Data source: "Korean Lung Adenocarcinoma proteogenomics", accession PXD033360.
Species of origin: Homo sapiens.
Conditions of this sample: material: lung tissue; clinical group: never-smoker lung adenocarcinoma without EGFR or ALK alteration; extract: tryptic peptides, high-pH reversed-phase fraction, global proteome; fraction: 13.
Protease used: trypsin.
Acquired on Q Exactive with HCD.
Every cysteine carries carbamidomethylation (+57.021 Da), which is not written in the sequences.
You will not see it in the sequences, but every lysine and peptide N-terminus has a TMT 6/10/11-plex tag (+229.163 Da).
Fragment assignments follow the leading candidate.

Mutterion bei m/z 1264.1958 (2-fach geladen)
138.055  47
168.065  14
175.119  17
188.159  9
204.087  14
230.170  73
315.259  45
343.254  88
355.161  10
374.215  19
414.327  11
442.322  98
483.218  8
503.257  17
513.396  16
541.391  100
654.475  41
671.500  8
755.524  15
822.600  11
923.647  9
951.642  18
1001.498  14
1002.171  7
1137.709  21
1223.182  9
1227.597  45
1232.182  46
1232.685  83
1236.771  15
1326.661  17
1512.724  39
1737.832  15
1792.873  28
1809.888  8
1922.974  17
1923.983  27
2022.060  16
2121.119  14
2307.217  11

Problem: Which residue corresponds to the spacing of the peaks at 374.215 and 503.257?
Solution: The gap is 129.042, which matches glutamate (E), residue mass 129.043.

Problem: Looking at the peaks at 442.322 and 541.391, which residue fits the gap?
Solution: The two peaks differ by 99.069; this matches valine (V), residue mass 99.068.

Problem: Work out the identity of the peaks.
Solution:
175.119 → y1
230.170 → cleaved tag
315.259 → a1
343.254 → b1
355.161 → int. PEQ
374.215 → y3
414.327 → a2
442.322 → b2
483.218 → int. PEQQ
503.257 → y4
513.396 → a3
541.391 → b3
654.475 → b4
951.642 → b7-CH4SO
1001.498 → y8
1137.709 → b9-CH4SO
1227.597 → y10
1232.182 → precursor-CH4SO++
1232.685 → precursor-CH4SO++ M+1
1236.771 → b10-CH4SO
1326.661 → y11
1512.724 → y13
1809.888 → y16-CH4SO
1922.974 → y17-CH4SO
1923.983 → y17-CH4SO M+1
2022.060 → y18-CH4SO
2121.119 → y19-CH4SO

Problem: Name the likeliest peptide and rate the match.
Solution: IVVLM(ox)LTGEVPEQQLEEAQR 90%